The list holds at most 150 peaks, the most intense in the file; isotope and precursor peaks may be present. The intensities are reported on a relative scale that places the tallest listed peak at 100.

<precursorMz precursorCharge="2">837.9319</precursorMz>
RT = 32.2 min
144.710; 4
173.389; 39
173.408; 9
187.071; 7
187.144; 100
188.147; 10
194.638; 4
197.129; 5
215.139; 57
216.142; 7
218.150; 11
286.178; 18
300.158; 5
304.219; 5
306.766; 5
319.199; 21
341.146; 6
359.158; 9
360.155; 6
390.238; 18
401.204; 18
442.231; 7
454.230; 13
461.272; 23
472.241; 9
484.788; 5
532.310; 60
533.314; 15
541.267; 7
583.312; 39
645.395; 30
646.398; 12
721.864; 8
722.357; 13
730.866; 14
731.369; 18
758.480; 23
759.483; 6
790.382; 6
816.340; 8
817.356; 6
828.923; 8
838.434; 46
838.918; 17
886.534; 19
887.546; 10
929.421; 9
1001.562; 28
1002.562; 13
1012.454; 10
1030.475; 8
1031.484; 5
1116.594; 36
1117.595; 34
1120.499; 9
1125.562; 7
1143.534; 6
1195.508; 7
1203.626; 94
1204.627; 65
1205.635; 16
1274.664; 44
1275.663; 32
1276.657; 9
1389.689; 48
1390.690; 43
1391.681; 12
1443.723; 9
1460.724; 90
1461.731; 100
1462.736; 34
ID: TIADASDDQLIAAATAK [0.99]
Modifications: none
Molecular formula: C70H119N19O28
Calculated monoisotopic mass: 1673.8472 Da
Protein's organism: Ferrimicrobium acidiphilum
Fragment matches:
187.071	int AD
187.144	a2
188.147	a2 isotope
197.129	b2-H2O
215.139	b2
216.142	b2 isotope
218.150	y2
286.178	b3
300.158	int IAD
319.199	y3
390.238	y4
401.204	b4
454.230	b5-H2O
461.272	y5
472.241	b5
532.310	y6
533.314	y6 isotope
541.267	b6-H2O
645.395	y7
646.398	y7 isotope
721.864	y15-H2O 2+
722.357	y15-NH3 2+
730.866	y15 2+
731.369	y15 2+ isotope
758.480	y8
759.483	y8 isotope
828.923	precursor-H2O 2+
886.534	y9
1001.562	y10
1002.562	y10 isotope
1012.454	b10-H2O
1030.475	b10
1031.484	b10 isotope
1116.594	y11
1117.595	y11 isotope
1203.626	y12
1204.627	y12 isotope
1205.635	y12 2nd isotope
1274.664	y13
1275.663	y13 isotope
1276.657	y13 2nd isotope
1389.689	y14
1390.690	y14 isotope
1460.724	y15
1461.731	y15 isotope
1462.736	y15 2nd isotope

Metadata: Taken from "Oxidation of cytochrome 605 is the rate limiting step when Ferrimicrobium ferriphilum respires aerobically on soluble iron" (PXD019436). Material from Ferrimicrobium acidiphilum DSM 19497 was analysed. The sample: run type: fraction series; strain: DSM 19497; material: cells; fraction: basic reverse phase fraction 06. The digestion used trypsin. The mass spectrometer used was Orbitrap Fusion, with HCD as the fragmentation method.